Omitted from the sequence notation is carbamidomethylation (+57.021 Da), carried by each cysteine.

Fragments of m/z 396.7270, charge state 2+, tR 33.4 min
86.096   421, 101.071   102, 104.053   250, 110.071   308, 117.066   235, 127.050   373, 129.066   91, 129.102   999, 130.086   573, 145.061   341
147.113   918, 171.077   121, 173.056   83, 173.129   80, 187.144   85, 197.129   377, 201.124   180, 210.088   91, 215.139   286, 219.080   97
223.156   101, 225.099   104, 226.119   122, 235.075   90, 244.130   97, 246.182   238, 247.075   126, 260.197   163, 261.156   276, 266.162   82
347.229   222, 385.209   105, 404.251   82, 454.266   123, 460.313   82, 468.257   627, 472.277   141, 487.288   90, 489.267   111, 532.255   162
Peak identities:
129.102: y1-H2O
147.113: y1
130.086: y1-NH3
86.096: immonium L/I
127.050: b2-H2O
145.061: b2
246.182: y2
117.066: a2
347.229: y3
460.313: y4
Likeliest peptide: SGSTITVK
Assignment confidence: 99%
PTMs: none | Molecular formula: C33H61N9O13 | Calculated mass: 791.4389 Da | Error: +0.7 ppm | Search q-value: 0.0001 | Species: Fusobacterium nucleatum | Precursor neutral mass: 791.439 Da | Order not fixed by the main ion series: S1-G2, S3-T4

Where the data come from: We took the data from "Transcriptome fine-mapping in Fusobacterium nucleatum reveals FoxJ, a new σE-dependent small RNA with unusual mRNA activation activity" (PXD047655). The sample was taken from Fusobacterium nucleatum subsp. nucleatum ATCC 23726. Sample conditions: strain: ATCC 23726; material: cells; genome: NZ_CP028109.1. The protein sample was treated with trypsin for digestion. The instrument was Orbitrap Fusion, and the fragmentation method was HCD.